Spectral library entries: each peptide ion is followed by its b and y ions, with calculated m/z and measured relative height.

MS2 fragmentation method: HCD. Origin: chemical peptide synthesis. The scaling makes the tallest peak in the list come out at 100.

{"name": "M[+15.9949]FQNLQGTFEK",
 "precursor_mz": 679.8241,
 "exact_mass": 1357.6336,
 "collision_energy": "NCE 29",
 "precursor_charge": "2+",
 "mz": [147.11,276.16,295.11,423.17,423.22,524.27,532.77,537.21,581.29,606.31,650.30,709.35,778.36,822.44,936.48,1064.54,1211.61],
 "intensity": [40,27,43,51,32,27,5,21,92,7,32,64,5,51,100,69,17],
 "assignment": ["y1","y2","b2","b3","y3","y4","y9 2+","b4","y5","y10 2+","b5","y6","b6","y7","y8","y9","y10"]}

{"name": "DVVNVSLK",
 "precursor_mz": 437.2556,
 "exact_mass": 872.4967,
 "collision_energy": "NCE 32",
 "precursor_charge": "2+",
 "mz": [147.11,215.10,260.20,314.17,330.21,347.23,428.21,446.30,560.34,659.41],
 "intensity": [14,35,9,2,2,25,2,12,39,100],
 "assignment": ["y1","b2","y2","b3","y6 2+","y3","b4","y4","y5","y6"]}

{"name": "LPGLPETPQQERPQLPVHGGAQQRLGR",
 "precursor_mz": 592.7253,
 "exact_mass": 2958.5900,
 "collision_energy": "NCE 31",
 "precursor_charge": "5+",
 "mz": [175.12,211.14,232.14,268.17,345.22,360.53,381.25,425.91,443.25,471.77,540.29,589.83,590.67,607.34,633.69,638.36,673.86,676.37,708.39,719.06,751.41,785.09,786.41,807.45,828.11,842.95,860.46,941.02],
 "intensity": [5,14,1,86,1,32,23,10,4,28,33,16,4,2,7,21,6,10,4,7,100,56,11,4,26,5,27,3],
 "assignment": ["y1","b2","y2","b3","y3","y10 3+","b4","y12 3+","y8 2+","y9 2+","y10 2+","y11 2+","y16 3+","b6","y17 3+","y12 2+","b12 2+","y18 3+","b7","y19 3+","y20 3+","y21 3+","b14 2+","y15 2+","y22 3+","b15 2+","y23 3+","b17 2+"]}

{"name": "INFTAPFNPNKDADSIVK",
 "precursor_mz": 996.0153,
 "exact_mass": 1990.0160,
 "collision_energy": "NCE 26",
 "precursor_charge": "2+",
 "mz": [147.11,228.13,246.18,359.27,375.20,446.30,476.25,547.29,561.32,632.36,722.88,747.39,758.39,773.37,791.41,808.92,816.89,873.43,882.45,905.45,922.96,939.47,1086.58,1200.62,1347.69,1359.67,1444.74,1515.78,1545.73,1616.83],
 "intensity": [12,25,34,4,12,36,12,30,2,21,100,6,33,8,2,27,16,12,39,11,10,21,46,16,3,10,98,11,14,2],
 "assignment": ["y1","b2","y2","y3","b3","y4","b4","b5","y5","y6","y13 2+","y7","y14 2+","b14 2+","b7","y15 2+","b15 2+","b16 2+","y16 2+","b8","b17 2+","y17 2+","y10","y11","y12","b12","y13","y14","b14","y15"]}

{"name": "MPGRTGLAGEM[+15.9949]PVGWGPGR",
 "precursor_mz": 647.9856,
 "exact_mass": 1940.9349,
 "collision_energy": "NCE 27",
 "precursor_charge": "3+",
 "mz": [175.12,329.19,386.21,413.22,421.22,442.22,485.74,486.74,543.27,559.26,572.29,600.29,607.79,615.29,629.32,657.32,685.83,713.38,728.38,778.87,784.41,807.38,825.44,841.43,857.43,905.95,970.48,972.47,1117.51,1158.54,1370.66],
 "intensity": [2,5,19,32,1,2,25,13,1,51,13,2,3,2,67,10,2,9,11,2,17,3,100,9,6,24,25,6,26,2,1],
 "assignment": ["y1","y3","y4","y8 2+","b9 2+","b4","b10 2+","y9 2+","b5","b11 2+","y5","b6","b12 2+","y12 2+","y6","b13 2+","b14 2+","b7","y7","b15 2+","b8","b16 2+","y8","b9","y17 2+","y18 2+","b10","y9","b11","y11","b14"]}

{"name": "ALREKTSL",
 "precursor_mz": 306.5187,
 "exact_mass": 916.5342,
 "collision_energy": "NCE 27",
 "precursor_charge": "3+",
 "mz": [132.10,219.13,367.21,423.76,470.27,598.37,733.42],
 "intensity": [30,26,59,100,16,18,16],
 "assignment": ["y1","y2","y6 2+","y7 2+","b4","b5","y6"]}

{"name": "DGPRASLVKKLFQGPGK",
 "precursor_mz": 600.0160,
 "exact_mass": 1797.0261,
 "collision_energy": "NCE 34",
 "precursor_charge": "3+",
 "mz": [147.11,204.13,301.19,358.21,437.76,486.27,501.81,526.81,583.36,584.28,633.34,656.89,697.36,720.92,746.42,749.43,796.43,874.51,924.53,1002.61],
 "intensity": [92,26,46,79,44,20,30,23,22,22,77,11,74,12,100,20,81,79,54,23],
 "assignment": ["y1","y2","y3","y4","y8 2+","y5","y9 2+","b10 2+","b11 2+","b6","y6","b12 2+","b7","b13 2+","y7","b14 2+","b8","y8","b9","y9"]}

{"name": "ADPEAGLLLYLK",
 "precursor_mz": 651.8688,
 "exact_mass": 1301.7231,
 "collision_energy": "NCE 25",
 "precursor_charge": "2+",
 "mz": [147.11,187.07,260.20,284.12,413.17,423.26,484.20,510.31,536.34,541.23,558.84,616.35,649.43,654.31,762.51,767.39,819.53,880.48,890.57,1019.61,1043.54,1116.67,1156.62],
 "intensity": [1,3,1,1,2,2,3,1,2,1,100,1,2,1,1,1,6,1,7,2,1,4,1],
 "assignment": ["y1","b2","y2","b3","b4","y3","b5","y9 2+","y4","b6","y10 2+","y11 2+","y5","b7","y6","b8","y7","b9","y8","y9","b10","y10","b11"]}